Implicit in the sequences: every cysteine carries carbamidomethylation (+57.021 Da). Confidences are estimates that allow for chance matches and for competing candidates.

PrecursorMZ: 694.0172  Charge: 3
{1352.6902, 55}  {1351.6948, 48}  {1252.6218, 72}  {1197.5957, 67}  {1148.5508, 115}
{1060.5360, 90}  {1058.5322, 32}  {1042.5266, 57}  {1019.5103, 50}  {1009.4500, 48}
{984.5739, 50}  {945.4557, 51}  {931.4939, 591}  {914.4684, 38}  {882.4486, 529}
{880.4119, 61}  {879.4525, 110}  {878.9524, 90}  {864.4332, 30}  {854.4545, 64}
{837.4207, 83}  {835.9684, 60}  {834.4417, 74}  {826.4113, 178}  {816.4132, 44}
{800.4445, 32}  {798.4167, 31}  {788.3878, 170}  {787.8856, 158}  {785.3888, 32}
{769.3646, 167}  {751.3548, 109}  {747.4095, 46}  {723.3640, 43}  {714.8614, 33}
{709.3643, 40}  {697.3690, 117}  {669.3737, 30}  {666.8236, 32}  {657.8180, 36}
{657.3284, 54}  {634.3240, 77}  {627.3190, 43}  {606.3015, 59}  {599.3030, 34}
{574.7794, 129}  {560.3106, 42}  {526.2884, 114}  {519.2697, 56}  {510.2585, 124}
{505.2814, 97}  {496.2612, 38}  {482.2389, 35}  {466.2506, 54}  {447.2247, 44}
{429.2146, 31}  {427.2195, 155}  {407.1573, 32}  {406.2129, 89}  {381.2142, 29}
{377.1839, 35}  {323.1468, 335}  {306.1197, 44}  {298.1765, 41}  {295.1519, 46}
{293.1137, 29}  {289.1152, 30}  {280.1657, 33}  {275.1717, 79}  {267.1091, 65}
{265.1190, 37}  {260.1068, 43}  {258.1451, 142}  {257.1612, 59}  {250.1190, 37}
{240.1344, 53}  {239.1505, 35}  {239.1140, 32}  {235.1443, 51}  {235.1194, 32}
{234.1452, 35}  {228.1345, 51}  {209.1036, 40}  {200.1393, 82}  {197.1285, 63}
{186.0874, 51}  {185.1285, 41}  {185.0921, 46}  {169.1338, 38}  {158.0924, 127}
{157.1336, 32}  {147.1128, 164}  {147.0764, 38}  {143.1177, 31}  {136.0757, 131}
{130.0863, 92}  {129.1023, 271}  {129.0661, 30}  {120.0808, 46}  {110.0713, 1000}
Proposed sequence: none found
Neutral mass: 2079.030 Da

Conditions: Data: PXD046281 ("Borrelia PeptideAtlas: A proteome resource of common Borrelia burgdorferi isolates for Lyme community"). Sample: Borreliella burgdorferi. Sample conditions: run type: fraction series; strain: B31-5A4; extract: total proteome, high pH reversed-phase fractionation; fraction: fraction 2.